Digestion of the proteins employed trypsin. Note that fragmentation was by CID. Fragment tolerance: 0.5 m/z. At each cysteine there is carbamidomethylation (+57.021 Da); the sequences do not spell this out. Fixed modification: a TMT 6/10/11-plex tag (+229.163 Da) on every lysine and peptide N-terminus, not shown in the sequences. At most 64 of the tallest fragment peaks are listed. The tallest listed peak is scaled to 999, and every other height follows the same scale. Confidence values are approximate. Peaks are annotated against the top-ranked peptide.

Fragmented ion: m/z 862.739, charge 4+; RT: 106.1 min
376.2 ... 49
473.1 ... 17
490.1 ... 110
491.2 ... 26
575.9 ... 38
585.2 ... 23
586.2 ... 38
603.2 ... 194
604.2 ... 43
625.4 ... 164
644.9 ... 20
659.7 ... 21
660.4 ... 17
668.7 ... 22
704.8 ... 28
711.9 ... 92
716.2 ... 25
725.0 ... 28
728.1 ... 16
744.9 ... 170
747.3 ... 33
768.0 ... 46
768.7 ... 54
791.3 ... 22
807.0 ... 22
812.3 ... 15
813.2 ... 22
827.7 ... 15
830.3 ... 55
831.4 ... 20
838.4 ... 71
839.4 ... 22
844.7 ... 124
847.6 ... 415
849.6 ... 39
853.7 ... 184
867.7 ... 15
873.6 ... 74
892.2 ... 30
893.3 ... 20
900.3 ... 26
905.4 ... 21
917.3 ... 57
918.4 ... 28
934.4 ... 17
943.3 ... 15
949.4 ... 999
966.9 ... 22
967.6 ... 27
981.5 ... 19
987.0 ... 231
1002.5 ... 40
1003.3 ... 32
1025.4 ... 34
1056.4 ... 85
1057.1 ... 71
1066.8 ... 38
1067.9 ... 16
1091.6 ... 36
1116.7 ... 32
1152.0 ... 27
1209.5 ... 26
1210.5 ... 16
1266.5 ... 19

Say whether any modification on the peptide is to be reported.
None to report.

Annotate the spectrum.
- y1, 376.2
- y2, 490.1
- y2 13C, 491.2
- y3-H2O, 585.2
- y3-NH3, 586.2
- y3, 603.2
- y3 13C, 604.2
- b7(2+), 625.4
- y5, 830.3
- y5 13C, 831.4
- b11(2+), 847.6
- y6, 917.3
- y6 13C, 918.4
- b14(2+), 966.9
- b15(2+), 1002.5
- b17(2+), 1116.7
- b18(2+), 1152.0
- b19(2+), 1209.5

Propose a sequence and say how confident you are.
KYAVDDVPFSIPAAAEVADLSNIINK, 99%

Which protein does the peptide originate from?
Ribosome biogenesis protein WDR12 (Wdr12, Q9JJA4), residues 14 to 39.

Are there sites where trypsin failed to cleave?
Total missed: 1 (after K1).